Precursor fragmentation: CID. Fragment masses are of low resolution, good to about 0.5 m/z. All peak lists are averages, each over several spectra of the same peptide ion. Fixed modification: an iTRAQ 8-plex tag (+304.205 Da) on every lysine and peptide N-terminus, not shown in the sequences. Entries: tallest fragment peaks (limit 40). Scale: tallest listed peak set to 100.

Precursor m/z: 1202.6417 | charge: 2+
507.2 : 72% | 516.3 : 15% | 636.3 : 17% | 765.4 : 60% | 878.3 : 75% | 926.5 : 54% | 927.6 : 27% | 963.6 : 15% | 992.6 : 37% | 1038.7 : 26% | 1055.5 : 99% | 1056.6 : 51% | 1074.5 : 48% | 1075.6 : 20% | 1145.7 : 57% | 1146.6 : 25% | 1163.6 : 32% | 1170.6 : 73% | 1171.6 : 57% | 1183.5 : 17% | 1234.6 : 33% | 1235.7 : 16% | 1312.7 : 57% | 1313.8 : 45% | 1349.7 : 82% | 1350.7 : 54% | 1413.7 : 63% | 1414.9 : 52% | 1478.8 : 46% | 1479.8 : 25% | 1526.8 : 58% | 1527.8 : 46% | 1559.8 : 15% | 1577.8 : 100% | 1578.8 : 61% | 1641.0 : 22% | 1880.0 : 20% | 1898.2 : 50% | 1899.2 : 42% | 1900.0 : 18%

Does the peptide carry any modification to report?
No, none to report.

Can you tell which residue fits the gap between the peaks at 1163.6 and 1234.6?
Measured gap 71.0 versus residue mass 71.0: a match to alanine (A).

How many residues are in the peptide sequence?
A total of 19 residues.

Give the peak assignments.
516.3 y4; 926.5 y8; 1055.5 y9; 1170.6 y10; 1312.7 y12; 1413.7 y13; 1526.8 y14; 1898.2 y17; 507.2 b2; 636.3 b3; 765.4 b4; 878.3 b5; 1163.6 b8; 1234.6 b9; 1349.7 b10; 1478.8 b11; 1577.8 b12; 1880.0 y17-H2O; 1074.5 b7-H2O; 1145.7 b8-H2O; 1559.8 b12-H2O; 963.6 a6; 927.6 y8 isotope; 1056.6 y9 isotope; 1075.6 b7-H2O isotope; 1146.6 b8-H2O isotope; 1171.6 y10 isotope; 1235.7 b9 isotope; 1313.8 y12 isotope; 1350.7 b10 isotope; 1414.9 y13 isotope; 1479.8 b11 isotope; 1527.8 y14 isotope; 1578.8 b12 isotope; 1899.2 y17 isotope

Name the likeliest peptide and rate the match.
{"SDEEILTAADEVPTIDLLR": "99%"}